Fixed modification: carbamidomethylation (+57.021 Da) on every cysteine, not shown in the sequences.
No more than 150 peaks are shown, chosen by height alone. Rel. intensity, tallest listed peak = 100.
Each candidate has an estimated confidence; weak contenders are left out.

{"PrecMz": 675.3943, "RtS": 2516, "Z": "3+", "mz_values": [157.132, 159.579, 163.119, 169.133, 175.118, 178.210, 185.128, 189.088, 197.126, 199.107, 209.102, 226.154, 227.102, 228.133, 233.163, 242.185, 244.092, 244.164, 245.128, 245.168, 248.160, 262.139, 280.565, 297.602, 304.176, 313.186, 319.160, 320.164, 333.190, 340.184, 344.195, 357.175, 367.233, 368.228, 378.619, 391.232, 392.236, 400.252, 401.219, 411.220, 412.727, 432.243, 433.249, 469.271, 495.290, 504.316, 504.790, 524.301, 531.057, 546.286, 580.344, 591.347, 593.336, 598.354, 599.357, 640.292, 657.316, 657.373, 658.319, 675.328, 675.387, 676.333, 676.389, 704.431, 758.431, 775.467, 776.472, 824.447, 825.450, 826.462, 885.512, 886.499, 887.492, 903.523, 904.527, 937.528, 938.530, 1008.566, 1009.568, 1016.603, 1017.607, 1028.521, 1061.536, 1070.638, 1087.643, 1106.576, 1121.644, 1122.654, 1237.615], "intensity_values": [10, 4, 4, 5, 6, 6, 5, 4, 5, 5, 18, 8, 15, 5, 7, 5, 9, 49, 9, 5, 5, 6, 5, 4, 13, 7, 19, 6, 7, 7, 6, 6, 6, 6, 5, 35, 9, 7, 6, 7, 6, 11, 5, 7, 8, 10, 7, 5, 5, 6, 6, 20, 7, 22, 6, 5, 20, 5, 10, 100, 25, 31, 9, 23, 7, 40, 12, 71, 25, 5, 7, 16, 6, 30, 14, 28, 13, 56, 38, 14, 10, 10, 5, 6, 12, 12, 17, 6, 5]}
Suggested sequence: KLASPTPEIAIQALSIFPK
ID confidence: 0.99
Modifications: none; Molecular formula: C95H158N22O26; Bonds covered: 13 of 18; Source protein: Thioesterase-like protein (Fjoh_2629, A5FGK9); Residues: 120-138; Species: Flavobacterium johnsoniae; Observed mass: 2023.161 Da
Identified fragments:
244.164 → y2+ +PK
391.232 → y3+ +F
504.316 → y4+ +I
591.347 → y5+ +S
704.431 → y6+ +L
775.467 → y7+ +A
903.523 → y8+ +Q
1016.603 → y9+ +I
1087.643 → y10+ +A
242.185 → b2+ +KL
400.252 → b4+ +AS
598.354 → b6+ +PT
824.447 → b8+ +PE
412.727 → b8++
937.528 → b9+ +I
469.271 → b9++
1008.566 → b10+ +A
504.790 → b10++
1121.644 → b11+ +I
226.154 → y2-H2O+
885.512 → y8-H2O+
886.499 → y8-NH3+
580.344 → b6-H2O+
157.132 → internal LA-CO
185.128 → internal LA
199.107 → internal PT
227.102 → internal PE
245.128 → internal FP
313.186 → internal AIQ
340.184 → internal PEI
357.175 → internal ASPT
411.220 → internal PEIA
245.168 → y2+ iso1
392.236 → y3+ iso1
599.357 → b6+ iso1
776.472 → y7+ iso1
825.450 → b8+ iso1
904.527 → y8+ iso1
938.530 → b9+ iso1
1009.568 → b10+ iso1
1017.607 → y9+ iso1
1122.654 → b11+ iso1

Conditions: The sample analysed here came from Flavobacterium johnsoniae UW101. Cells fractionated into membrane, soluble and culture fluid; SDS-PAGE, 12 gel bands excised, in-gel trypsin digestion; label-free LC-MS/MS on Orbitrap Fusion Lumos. Enzyme used for proteolysis: trypsin. Data were collected on Orbitrap Fusion Lumos.